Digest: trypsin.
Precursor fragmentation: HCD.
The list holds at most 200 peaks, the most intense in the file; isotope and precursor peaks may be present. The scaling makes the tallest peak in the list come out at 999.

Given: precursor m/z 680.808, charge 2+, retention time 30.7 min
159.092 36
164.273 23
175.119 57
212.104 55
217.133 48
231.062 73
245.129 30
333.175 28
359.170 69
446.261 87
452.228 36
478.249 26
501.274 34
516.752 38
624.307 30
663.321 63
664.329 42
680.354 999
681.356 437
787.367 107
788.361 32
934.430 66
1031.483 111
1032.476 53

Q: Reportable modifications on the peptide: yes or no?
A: Negative.

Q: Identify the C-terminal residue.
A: Residue: lysine (K).

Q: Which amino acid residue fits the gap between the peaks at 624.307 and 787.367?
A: The spacing of 163.060 matches tyrosine (Y), whose residue mass is 163.063.

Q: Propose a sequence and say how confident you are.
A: DDVPFYGSFGEK
Match confidence: 99%

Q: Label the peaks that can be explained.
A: 217.133 -> int(PF-CO) | 231.062 -> b2 | 245.129 -> int(PF) | 333.175 -> y3 | 624.307 -> y6 | 787.367 -> y7 | 934.430 -> y8 | 1031.483 -> y9

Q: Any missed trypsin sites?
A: There are none.